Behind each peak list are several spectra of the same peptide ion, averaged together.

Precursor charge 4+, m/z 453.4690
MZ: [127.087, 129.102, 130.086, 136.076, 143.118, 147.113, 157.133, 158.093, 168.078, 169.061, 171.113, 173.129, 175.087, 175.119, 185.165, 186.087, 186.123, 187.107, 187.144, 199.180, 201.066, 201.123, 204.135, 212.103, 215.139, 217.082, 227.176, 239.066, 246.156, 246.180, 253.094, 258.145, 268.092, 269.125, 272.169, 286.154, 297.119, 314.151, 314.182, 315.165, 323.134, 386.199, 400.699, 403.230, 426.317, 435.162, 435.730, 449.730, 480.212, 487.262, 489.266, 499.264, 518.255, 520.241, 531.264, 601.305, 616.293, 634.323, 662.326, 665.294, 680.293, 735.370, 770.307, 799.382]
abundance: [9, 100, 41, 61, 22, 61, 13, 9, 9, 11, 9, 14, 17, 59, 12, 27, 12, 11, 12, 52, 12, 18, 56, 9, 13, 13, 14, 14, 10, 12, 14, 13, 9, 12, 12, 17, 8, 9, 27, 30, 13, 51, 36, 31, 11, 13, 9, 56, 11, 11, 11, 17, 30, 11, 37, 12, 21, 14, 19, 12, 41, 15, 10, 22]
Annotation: [(147.113, "y1"), (204.135, "y2"), (403.230, "y4"), (518.255, "y5"), (499.264, "b4"), (662.326, "b5"), (799.382, "b6"), (449.730, "b7^2+"), (531.264, "b8^2+"), (129.102, "y1-H2O"), (130.086, "y1-NH3"), (186.123, "y2-H2O"), (187.107, "y2-NH3"), (314.182, "y3-H2O"), (315.165, "y3-NH3"), (386.199, "y4-NH3"), (634.323, "a5"), (136.076, "Imm-Y")]
Assignment: VRNEYHVYMTDAQGK
Probability correct: 0.99
Mods: none
Molecular formula: C78H119N23O25S
Calculated mass: 1809.8468 Da
Share of listed intensity explained: 48%
Backbone bonds with an ion: 9 of 14
Organism: Escherichia coli
Order not shown by the fragments: V1-E4, M9-T10, A12-Q13

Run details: Species: Escherichia coli. How were the ions fragmented? By HCD.